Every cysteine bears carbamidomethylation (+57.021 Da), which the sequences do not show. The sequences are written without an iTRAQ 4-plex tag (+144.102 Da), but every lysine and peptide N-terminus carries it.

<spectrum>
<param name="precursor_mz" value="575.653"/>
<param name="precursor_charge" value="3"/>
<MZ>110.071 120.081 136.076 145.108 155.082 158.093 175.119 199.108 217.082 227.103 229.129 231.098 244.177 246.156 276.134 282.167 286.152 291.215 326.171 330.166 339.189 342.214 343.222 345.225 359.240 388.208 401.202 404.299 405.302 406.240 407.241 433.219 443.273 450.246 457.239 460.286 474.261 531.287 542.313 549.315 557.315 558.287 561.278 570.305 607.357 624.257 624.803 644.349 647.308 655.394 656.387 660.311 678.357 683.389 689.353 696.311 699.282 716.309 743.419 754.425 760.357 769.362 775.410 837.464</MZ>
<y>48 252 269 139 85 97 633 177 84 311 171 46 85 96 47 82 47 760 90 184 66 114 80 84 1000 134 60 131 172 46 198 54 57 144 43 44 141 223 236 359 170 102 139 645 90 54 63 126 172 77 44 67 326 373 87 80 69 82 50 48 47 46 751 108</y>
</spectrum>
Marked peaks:
- imm F, 120.081
- imm Y, 136.076
- whole tag, 145.108
- int PG, 155.082
- y1-NH3, 158.093
- y1, 175.119
- int PE-CO, 199.108
- int PE, 227.103
- b1, 244.177
- int FQ, 276.134
- y2-NH3, 286.152
- int PEV, 326.171
- y6++, 388.208
- b2, 407.241
- y3-NH3, 433.219
- y3, 450.246
- a3, 542.313
- y4, 549.315
- b3, 570.305
- a4, 655.394
- y5, 678.357
- b4, 683.389
- y6, 775.410
- b6, 837.464
Call: VYYLPGIPEVFQR (secure)
Modifications: only the fixed ones; Cleavages seen: 10 of 12; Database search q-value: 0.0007; Protein: Hydrocephalus-inducing protein (Hydin, Q80W93); Location: 1498-1510; Neutral mass: 1723.937 Da

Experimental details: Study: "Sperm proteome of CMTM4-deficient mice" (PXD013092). The sample analysed here came from Mus musculus. Conditions of this sample: material: sperm; itraq mix: Cmtm4 knockout and wild type. The peptides come from proteins digested with trypsin. MS instrument: Q Exactive.